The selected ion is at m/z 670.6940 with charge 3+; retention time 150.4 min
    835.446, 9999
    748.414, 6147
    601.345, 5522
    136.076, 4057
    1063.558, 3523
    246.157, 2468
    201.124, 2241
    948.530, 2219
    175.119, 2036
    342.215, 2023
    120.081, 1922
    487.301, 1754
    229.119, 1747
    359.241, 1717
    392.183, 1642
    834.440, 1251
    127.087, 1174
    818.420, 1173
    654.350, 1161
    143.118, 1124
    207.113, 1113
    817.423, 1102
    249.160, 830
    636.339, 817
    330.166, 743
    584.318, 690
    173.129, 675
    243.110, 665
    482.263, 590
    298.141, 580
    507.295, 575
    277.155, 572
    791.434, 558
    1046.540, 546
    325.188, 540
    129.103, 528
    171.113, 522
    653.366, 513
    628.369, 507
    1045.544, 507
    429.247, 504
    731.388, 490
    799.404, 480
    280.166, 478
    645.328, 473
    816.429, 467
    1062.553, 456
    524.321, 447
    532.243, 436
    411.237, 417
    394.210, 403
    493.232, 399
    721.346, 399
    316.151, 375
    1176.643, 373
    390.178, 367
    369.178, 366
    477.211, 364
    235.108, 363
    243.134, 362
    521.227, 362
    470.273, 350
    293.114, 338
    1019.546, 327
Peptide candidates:
1) GLK[+43.0058]SLEYLDLSFNQIAR [highly likely, 90%]
Chemical formula: C90H144N24O28 | Precursor mass error: +1.0 ppm | Cleavages seen: 13 of 16 | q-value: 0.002 | Measured neutral mass: 2009.060 Da
Identified fragments:
    835.446, 9999 [y7]
    748.414, 6147 [y6]
    601.345, 5522 [y5]
    136.076, 4057 [Y immonium]
    1063.558, 3523 [y9]
    246.157, 2468 [y2]
    201.124, 2241 [int. SL]
    948.530, 2219 [y8]
    175.119, 2036 [y1]
    342.215, 2023 [b3]
    120.081, 1922 [F immonium]
    487.301, 1754 [y4]
    229.119, 1747 [int. LD]
    359.241, 1717 [y3]
    392.183, 1642 [int. YLD]
    834.440, 1251 [b7]
    127.087, 1174 [unassigned]
    818.420, 1173 [y7-17]
    654.350, 1161 [b6-17]
    143.118, 1124 [a2]
    207.113, 1113 [int. SF-28]
    817.423, 1102 [unassigned]
    249.160, 830 [int. YL-28]
    636.339, 817 [unassigned]
    330.166, 743 [int. SLE]
    584.318, 690 [y5-17]
    173.129, 675 [int. SL-28]
    243.110, 665 [int. NQ]
    482.263, 590 [unassigned]
    298.141, 580 [int. DLS-18]
    507.295, 575 [unassigned]
    277.155, 572 [int. YL]
    791.434, 558 [unassigned]
    1046.540, 546 [y9-17]
    325.188, 540 [b3-17]
    129.103, 528 [unassigned]
    171.113, 522 [b2]
    653.366, 513 [b6-18]
    628.369, 507 [unassigned]
    1045.544, 507 [y9-18]
    429.247, 504 [b4]
    731.388, 490 [y6-17]
    799.404, 480 [unassigned]
    280.166, 478 [unassigned]
    645.328, 473 [unassigned]
    816.429, 467 [b7-18]
    1062.553, 456 [b9]
    524.321, 447 [b5-18]
    532.243, 436 [unassigned]
    411.237, 417 [b4-18]
    394.210, 403 [unassigned]
    493.232, 399 [int. SLEY]
    721.346, 399 [unassigned]
    316.151, 375 [int. DLS]
    1176.643, 373 [y10]
    390.178, 367 [int. FNQ]
    369.178, 366 [unassigned]
    477.211, 364 [int. SFNQ]
    235.108, 363 [int. SF]
    243.134, 362 [int. LE]
    521.227, 362 [int. EYLD]
    470.273, 350 [y4-17]
    293.114, 338 [int. EY]
    1019.546, 327 [unassigned]

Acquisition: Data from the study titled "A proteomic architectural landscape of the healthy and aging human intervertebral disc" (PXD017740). Taxonomy: Homo sapiens. Cleavage enzyme: trypsin. Peptides were fragmented with HCD and the spectra were recorded on Orbitrap Fusion Lumos.